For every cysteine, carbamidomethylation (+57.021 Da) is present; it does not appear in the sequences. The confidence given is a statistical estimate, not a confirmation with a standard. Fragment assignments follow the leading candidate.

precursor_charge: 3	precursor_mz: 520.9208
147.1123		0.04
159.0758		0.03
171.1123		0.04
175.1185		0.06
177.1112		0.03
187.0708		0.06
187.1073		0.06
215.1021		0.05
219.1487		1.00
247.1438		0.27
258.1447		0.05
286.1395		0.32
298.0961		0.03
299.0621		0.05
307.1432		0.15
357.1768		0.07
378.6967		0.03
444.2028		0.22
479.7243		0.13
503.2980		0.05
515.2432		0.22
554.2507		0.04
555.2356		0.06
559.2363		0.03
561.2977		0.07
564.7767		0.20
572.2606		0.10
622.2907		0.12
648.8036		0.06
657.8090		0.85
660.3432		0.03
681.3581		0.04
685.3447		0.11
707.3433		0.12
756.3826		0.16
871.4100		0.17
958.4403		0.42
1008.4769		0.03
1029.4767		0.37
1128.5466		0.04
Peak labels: 147.1123 -> y1; 159.0758 -> internal-AS; 171.1123 -> internal-VA; 187.0708 -> internal-AD; 187.1073 -> internal-DV-CO; 215.1021 -> internal-DV; 219.1487 -> a2; 247.1438 -> b2; 258.1447 -> internal-VAS; 286.1395 -> internal-VAD; 298.0961 -> internal-HC; 307.1432 -> y2; 357.1768 -> internal-ADVA; 378.6967 -> y6 2+; 444.2028 -> y3; 479.7243 -> y8 2+; 515.2432 -> y9 2+; 554.2507 -> y4-H2O; 555.2356 -> y4-NH3; 564.7767 -> y10 2+; 572.2606 -> y4; 622.2907 -> y11 2+; 648.8036 -> y12-H2O 2+; 657.8090 -> y12 2+; 685.3447 -> y5; 707.3433 -> y13 2+; 756.3826 -> y6; 871.4100 -> y7; 958.4403 -> y8; 1029.4767 -> y9; 1128.5466 -> y10
Possible peptides:
1) FVADVASDALQHCK, probability 99%
Mods: only the fixed ones
Elemental formula: C67H105N19O22S
Theoretical neutral mass: 1559.7402 Da
Error: +0.2 ppm
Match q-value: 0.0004
Measured neutral mass: 1559.741 Da
Residues the ladder does not order: none

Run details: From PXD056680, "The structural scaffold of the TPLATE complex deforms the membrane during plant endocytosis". The analysed material came from Arabidopsis thaliana. Peptides were generated by digestion with trypsin.